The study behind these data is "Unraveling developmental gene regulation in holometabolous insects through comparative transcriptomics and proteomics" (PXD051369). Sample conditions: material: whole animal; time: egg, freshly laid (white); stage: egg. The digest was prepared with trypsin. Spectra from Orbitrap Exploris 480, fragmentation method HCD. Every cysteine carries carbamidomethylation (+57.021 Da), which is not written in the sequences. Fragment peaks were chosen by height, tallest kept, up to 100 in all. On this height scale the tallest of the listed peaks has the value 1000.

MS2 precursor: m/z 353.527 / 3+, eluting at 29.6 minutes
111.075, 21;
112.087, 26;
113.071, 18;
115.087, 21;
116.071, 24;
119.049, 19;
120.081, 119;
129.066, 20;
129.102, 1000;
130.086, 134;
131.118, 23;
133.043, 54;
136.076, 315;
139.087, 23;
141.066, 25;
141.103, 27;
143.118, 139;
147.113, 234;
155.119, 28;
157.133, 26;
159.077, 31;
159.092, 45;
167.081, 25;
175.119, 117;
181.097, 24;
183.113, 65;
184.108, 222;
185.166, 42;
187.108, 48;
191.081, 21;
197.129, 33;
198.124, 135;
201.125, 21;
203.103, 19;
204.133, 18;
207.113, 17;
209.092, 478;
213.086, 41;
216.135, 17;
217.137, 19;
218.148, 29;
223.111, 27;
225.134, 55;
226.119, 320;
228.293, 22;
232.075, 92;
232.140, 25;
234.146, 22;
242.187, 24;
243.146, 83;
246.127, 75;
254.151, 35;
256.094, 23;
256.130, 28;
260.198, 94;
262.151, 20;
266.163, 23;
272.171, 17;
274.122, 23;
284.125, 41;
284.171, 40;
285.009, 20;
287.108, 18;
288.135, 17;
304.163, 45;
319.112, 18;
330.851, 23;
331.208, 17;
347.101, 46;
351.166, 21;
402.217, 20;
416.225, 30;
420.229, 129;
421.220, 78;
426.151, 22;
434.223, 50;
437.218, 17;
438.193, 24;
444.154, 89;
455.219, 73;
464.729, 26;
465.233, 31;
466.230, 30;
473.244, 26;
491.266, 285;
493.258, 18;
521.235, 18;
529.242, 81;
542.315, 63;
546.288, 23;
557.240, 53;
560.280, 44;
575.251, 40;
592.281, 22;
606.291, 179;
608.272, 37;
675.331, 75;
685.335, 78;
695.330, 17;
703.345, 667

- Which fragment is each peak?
  129.102 (y1-H2O), 130.086 (y1-NH3), 133.043 (imm C(cam)), 147.113 (y1), 242.187 (y2-H2O), 260.198 (y2), 284.125 (int(PN(deam)A)), 347.101 (int(N(deam)AC)), 402.217 (y3-H2O), 416.225 (y7^2), 420.229 (y3), 444.154 (int(PN(deam)AC)), 464.729 (y8-NH3^2), 473.244 (y8^2), 491.266 (y4), 557.240 (int(PN(deam)ACI)), 606.291 (y5), 703.345 (y6)

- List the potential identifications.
  LNKPN(deam)ACIK - secure